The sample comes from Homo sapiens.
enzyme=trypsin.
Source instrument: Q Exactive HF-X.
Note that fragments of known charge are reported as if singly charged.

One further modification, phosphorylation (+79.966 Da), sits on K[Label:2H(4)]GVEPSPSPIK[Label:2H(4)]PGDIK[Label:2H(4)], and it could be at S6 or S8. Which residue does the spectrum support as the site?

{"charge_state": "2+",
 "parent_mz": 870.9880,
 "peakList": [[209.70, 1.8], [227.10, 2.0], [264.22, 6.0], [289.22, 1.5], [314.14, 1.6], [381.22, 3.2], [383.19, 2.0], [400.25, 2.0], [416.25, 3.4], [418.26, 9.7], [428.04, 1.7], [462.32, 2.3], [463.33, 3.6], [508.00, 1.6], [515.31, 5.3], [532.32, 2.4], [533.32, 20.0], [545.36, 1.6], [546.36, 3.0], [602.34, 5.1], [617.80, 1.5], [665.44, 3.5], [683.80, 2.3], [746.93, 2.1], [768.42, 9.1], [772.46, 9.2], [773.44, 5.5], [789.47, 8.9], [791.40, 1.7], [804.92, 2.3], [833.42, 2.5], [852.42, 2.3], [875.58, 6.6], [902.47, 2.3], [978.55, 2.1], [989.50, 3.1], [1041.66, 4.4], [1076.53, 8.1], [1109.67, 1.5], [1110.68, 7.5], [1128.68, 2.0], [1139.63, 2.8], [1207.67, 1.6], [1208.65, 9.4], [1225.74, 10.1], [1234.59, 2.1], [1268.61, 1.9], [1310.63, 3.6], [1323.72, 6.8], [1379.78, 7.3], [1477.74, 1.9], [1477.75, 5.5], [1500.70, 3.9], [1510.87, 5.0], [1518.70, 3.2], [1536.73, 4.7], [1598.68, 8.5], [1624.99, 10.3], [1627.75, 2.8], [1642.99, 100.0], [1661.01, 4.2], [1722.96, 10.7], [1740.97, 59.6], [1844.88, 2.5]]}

The assignment to S8 agrees with b6 at 602.34 and y10 at 1139.63, while the assignment to S6 does not. The modification is on S8: K[Label:2H(4)]GVEPSPS[Phospho]PIK[Label:2H(4)]PGDIK[Label:2H(4)].

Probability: 0.99
Matched peaks:
* 264.22 = y2
* 289.22 = b3
* 314.14 = internal-EPS
* 383.19 = internal-GVEP
* 400.25 = b4-H2O
* 418.26 = b4
* 515.31 = b5
* 533.32 = y5
* 602.34 = b6
* 665.44 = y6
* 746.93 = b15-H3PO4(2+)
* 768.42 = b8-H3PO4
* 804.92 = y15(2+)
* 875.58 = y8
* 978.55 = b10-H3PO4
* 1041.66 = y10-H3PO4
* 1076.53 = b10
* 1110.68 = b11-H3PO4
* 1128.68 = y11-H3PO4
* 1139.63 = y10
* 1208.65 = b11
* 1225.74 = y12-H3PO4
* 1323.72 = y12
* 1379.78 = b14-H3PO4
* 1477.75 = b14
* 1510.87 = y15-H3PO4
* 1740.97 = precursor